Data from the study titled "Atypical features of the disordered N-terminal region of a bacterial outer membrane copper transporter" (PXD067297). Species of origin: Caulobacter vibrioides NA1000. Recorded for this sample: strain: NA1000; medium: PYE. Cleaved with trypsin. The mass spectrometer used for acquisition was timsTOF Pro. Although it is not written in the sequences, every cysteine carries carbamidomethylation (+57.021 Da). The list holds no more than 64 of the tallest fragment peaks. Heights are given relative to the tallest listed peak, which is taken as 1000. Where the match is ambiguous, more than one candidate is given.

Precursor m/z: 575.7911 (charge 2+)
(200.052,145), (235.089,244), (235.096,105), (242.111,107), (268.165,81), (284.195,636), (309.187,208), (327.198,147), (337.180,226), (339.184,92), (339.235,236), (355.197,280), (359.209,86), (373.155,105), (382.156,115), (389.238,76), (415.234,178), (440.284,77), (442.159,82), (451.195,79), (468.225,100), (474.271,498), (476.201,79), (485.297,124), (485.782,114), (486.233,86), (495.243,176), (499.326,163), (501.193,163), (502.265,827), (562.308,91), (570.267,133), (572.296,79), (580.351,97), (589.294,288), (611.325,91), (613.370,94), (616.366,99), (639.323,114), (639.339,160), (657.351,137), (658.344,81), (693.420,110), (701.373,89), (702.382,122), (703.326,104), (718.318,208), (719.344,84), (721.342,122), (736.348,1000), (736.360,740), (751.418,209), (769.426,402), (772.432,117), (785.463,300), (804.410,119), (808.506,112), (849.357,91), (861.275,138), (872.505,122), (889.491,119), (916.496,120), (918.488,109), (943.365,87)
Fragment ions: 235.089 (y2 +SE); 382.156 (y3 +F); 495.243 (y4 +I); 736.348 (y7 +PGS); 284.195 (b3 +IGI); 415.234 (b4 +M); 769.426 (b8); 916.496 (b9 +F); 751.418 (b8-H2O); 242.111 (internal PGS); 355.197 (internal PGSI); 502.265 (internal PGSIF); 589.294 (internal PGSIFS)
First choice: IGIMPGSIFSE, probability 99%
Calculated monoisotopic mass: 1149.5740 Da
Error: -5.5 ppm
Explained intensity: 39%
Source protein: Succinate--CoA ligase [ADP-forming] subunit alpha (sucD, A0A0H3C3C4)
Protein's organism: Caulobacter vibrioides
Measured neutral mass: 1149.568 Da
Peptide ends: one end was not made by the enzyme
Residues the ladder does not order: I1-I3, P5-S7, S10-E11